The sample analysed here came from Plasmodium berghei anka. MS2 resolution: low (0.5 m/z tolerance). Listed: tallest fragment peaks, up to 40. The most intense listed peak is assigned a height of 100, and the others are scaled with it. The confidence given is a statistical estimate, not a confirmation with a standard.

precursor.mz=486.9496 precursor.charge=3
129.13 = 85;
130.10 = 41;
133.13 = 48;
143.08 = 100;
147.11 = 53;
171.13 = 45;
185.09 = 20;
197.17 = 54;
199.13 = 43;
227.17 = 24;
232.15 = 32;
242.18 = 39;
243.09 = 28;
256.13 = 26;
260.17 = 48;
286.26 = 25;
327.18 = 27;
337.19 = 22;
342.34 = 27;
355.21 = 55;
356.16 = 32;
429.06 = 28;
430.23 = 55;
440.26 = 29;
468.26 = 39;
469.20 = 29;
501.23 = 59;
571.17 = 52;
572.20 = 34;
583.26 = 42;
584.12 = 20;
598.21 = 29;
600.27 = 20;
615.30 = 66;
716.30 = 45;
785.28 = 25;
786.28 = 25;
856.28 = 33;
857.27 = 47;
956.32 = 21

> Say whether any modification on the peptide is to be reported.
Yep: carbamidomethylation on C6.

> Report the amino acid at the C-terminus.
K (lysine).

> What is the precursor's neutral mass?
The neutral mass is 1457.827 Da, from (m/z − 1.00728) × 3.

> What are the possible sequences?
KILIDC[Carbamidomethyl]TNAGLIK
Probability correct: 99%
Competing matches: none

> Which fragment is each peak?
147.11	y1
242.18	b2 or y2-18
260.17	y2
327.18	a3
337.19	b3-18
355.21	b3
430.23	y4
440.26	a4
468.26	b4
501.23	y5
583.26	b5
584.12	b5 iso1
600.27	b11^2 or y11-18^2
615.30	y6
716.30	y7

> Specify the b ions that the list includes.
b3, b4 and b5.

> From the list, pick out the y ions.
y1, y2, y4, y5, y6 and y7.

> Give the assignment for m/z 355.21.
That's b3 at m/z 355.21, in other words the first 3 residues (KIL), charge 1+.